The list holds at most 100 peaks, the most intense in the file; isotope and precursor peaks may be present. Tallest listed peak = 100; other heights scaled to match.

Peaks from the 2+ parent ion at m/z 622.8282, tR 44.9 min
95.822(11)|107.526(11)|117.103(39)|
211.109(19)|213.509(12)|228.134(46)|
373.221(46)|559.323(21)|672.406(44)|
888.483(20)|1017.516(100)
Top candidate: VQETDLSVPTR, almost certain
Mods: none | Chemical formula: C52H89N15O20 | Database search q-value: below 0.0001 | Observed mass: 1243.642 Da | Order not shown by the fragments: V1-Q2, T4-D5, S7-V8, P9-R11
Ion assignments:
m/z 1017.516: y(9)
m/z 228.134: b(2)
m/z 373.221: y(3)
m/z 672.406: y(6)
m/z 559.323: y(5)
m/z 888.483: y(8)
m/z 211.109: b(2)-NH3

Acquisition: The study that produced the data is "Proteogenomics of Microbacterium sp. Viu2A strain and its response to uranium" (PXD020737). The sample under study is from Microbacterium sp. Shotgun proteomics of the bacterium Microbacterium sp. Viu2A exposed to 10 µM uranyl nitrate versus an unexposed control. Cells were sampled 30 min, 4 h and 24 h after exposure, and proteins were identified against a database derived from the strain's complete genome. Sample details: strain: Viu2A. Protein cleavage by trypsin. The data come from Q Exactive HF.